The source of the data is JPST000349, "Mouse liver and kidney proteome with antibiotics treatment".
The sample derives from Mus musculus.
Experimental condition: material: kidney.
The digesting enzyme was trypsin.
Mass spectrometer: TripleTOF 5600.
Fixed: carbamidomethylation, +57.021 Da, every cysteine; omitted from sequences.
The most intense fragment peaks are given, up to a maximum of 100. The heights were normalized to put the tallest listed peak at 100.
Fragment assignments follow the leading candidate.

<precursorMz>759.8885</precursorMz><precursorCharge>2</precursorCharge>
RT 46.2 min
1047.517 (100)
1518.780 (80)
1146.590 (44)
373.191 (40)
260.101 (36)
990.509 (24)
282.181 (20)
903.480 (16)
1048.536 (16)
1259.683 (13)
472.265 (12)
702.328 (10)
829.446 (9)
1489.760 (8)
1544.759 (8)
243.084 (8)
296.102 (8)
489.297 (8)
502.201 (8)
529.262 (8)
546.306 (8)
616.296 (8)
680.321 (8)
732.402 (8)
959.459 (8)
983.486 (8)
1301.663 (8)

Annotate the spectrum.
y5 489.297
y7 +WG 732.402
y9 +GN 903.480
y10 +S 990.509
y11 +G 1047.517
y12 +V 1146.590
y13 +I 1259.683
b2 +VC 260.101
b3 +I 373.191
b4 +V 472.265
prec 1518.780

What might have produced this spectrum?
VCIVGSGNWGSAIAK - very high

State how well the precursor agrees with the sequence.
With a calculated m/z of 759.8903, the error comes to -2.4 ppm.

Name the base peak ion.
The ion y11 accounts for m/z 1047.517: the last 11 residues (GSGNWGSAIAK), charge 1+.